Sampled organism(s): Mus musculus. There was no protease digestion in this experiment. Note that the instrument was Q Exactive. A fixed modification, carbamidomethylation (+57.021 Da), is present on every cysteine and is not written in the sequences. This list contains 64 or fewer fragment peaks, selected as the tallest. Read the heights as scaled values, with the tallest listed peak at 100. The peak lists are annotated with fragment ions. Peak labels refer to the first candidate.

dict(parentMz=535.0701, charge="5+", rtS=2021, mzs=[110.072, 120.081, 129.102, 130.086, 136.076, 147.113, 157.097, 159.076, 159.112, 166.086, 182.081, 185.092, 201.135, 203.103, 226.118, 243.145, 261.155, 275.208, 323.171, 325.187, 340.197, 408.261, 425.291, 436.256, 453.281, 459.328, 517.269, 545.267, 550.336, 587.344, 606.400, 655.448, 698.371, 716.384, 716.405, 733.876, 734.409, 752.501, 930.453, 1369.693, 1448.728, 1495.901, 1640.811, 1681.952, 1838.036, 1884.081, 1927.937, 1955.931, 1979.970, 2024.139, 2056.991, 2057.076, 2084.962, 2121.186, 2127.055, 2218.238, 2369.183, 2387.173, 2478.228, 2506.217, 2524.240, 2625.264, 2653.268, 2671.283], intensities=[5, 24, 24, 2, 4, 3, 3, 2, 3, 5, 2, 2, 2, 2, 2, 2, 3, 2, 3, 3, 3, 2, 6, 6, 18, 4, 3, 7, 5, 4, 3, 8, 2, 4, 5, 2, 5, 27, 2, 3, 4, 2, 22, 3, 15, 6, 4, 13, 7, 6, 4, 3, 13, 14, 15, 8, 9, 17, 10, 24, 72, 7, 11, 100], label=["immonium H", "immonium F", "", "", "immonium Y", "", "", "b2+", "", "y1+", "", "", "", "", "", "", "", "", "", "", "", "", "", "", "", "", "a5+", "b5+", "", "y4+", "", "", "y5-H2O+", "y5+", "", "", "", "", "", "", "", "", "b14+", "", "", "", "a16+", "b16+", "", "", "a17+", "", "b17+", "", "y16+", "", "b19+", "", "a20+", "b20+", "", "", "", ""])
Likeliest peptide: SATREPPYRVPRDDWEEKRHF, highly likely, 90%
Elemental formula: C118H175N37O35
Precursor mass error: +3.4 ppm
Explained intensity: 29%
Bonds covered: 7 of 20
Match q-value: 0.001
Order not shown by the fragments: S1-A2, T3-E5, P6-D14, W15-E16, K18-R19